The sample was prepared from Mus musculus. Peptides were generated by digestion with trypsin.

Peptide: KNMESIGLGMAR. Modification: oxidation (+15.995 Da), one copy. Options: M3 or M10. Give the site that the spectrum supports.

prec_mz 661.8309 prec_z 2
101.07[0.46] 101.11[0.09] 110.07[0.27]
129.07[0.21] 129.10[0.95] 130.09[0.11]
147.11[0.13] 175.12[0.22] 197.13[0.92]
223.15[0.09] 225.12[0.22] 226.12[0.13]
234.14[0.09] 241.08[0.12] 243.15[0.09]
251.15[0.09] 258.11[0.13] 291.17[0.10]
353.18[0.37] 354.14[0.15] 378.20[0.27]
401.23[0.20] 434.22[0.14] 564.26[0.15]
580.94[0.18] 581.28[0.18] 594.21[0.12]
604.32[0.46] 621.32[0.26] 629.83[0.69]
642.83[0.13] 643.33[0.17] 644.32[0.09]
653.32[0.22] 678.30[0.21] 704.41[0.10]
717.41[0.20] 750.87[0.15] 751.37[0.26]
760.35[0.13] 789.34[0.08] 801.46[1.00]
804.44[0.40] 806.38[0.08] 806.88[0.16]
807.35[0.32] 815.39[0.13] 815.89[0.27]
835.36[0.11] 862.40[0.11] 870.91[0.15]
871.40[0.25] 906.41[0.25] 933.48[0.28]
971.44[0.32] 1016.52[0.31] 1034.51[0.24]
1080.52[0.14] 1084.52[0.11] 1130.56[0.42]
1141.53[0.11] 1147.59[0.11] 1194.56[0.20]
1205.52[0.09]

There is a fit between y6 at 604.32, y8 at 804.44 and y9 at 933.48 and M3, and none between y6 at 604.32, y8 at 804.44 and y9 at 933.48 and M10. The answer is M3, corresponding to KNM[Oxidation]ESIGLGMAR.

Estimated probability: 99%
Identified fragments:
175.12 → y1 +R
434.22 → y4 +GMA
604.32 → y6 +GL
717.41 → y7 +I
804.44 → y8 +S
933.48 → y9 +E
1080.52 → y10 +M[Oxidation]
1194.56 → y11 +N
243.15 → b2 +KN
1016.52 → y10-CH4SO
1130.56 → y11-CH4SO
226.12 → b2-NH3
101.11 → a1
629.83 → precursor-CH4SO^2
653.32 → precursor-NH3^2